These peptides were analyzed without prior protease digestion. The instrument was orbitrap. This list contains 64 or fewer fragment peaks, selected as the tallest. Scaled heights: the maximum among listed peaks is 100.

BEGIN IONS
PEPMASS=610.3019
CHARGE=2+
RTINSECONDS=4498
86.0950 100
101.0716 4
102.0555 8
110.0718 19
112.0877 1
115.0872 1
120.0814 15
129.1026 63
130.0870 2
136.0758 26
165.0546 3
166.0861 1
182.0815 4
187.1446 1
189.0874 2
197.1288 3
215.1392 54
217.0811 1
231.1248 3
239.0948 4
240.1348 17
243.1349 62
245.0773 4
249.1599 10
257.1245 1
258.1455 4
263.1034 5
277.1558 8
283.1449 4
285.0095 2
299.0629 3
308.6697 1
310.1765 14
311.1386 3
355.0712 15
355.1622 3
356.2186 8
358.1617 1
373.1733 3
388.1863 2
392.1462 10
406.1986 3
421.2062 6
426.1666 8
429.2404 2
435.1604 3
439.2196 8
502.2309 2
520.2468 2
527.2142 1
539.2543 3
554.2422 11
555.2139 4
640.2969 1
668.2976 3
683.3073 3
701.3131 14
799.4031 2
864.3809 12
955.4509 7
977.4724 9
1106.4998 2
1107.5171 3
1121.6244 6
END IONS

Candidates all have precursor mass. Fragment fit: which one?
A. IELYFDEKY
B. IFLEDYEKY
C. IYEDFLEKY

A (IELYFDEKY).

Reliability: almost certain
Labelled peaks: immonium L/I at 86.0950, b2 at 243.1349, a2 at 215.1392, immonium Y at 136.0758, internal EK-H2O at 240.1348, immonium F at 120.0814, y2 at 310.1765, y5 at 701.3131, y6 at 864.3809, y4 at 554.2422, internal LY-CO at 249.1599, internal FDE at 392.1462, y7 at 977.4724, internal LY at 277.1558, y3 at 439.2196, immonium E at 102.0555, b3 at 356.2186, internal YFD at 426.1666, y3-H2O at 421.2062, internal FD at 263.1034, y1 at 182.0815, internal YFDE at 555.2139, internal DE at 245.0773, internal YF-CO at 283.1449, internal EK at 258.1455, internal LYFD at 539.2543, y5-H2O at 683.3073, internal ELY at 406.1986, internal YF at 311.1386, internal DEK at 373.1733, internal DEK-H2O at 355.1622, y8 at 1106.4998, internal ELY-H2O at 388.1863, internal DE-CO at 217.0811